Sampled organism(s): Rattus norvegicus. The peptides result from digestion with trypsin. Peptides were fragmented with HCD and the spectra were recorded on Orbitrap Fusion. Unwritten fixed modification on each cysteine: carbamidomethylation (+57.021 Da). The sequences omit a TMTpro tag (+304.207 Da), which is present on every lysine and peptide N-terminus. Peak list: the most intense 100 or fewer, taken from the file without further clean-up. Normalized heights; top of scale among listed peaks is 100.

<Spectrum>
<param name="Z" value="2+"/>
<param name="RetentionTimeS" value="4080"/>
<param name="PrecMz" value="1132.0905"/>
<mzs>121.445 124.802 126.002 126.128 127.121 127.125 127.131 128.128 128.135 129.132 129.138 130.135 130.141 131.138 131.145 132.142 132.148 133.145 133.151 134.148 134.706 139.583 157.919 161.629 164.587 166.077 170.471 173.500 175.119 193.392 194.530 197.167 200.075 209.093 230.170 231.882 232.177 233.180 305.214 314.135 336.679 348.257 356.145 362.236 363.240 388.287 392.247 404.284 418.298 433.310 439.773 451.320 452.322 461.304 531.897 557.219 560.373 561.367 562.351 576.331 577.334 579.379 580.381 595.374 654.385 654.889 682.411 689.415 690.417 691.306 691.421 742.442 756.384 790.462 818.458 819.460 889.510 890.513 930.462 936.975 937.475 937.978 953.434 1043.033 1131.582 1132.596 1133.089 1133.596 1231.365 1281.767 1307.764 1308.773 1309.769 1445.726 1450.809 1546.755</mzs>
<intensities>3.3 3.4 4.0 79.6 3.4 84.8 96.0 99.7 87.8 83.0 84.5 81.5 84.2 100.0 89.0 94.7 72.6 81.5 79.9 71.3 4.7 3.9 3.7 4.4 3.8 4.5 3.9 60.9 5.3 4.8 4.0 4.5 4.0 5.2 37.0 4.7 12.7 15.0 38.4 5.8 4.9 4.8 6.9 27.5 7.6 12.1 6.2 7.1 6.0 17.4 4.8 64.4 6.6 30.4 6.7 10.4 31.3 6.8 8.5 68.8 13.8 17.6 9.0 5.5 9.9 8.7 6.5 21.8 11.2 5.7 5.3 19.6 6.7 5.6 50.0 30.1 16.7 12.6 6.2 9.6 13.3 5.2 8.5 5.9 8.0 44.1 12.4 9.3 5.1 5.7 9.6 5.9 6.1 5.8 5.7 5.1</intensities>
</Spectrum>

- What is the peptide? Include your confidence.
  GVDLEPTDQDFYQK 99%

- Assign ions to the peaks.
  126.128 reporter; 127.121 reporter; 127.125 reporter; 127.131 reporter; 128.128 reporter; 128.135 reporter; 129.132 reporter; 129.138 reporter; 130.135 reporter; 130.141 reporter; 131.138 reporter; 131.145 reporter; 132.142 reporter; 132.148 reporter; 133.145 reporter; 133.151 reporter; 134.148 reporter; 305.214 intact tag; 314.135 int. PTD; 362.236 b1; 363.240 b1 13C; 433.310 a2; 451.320 y1; 452.322 y1 13C; 461.304 b2; 557.219 int. PTDQD; 561.367 y2-H2O; 562.351 y2-NH3; 576.331 b3; 577.334 b3 13C; 579.379 y2; 580.381 y2 13C; 689.415 b4; 690.417 b4 13C; 691.421 b4 13C2; 742.442 y3; 790.462 a5; 818.458 b5; 819.460 b5 13C; 889.510 y4; 890.513 y4 13C; 1445.726 y9

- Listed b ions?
  b1, b2, b3, b4 and b5.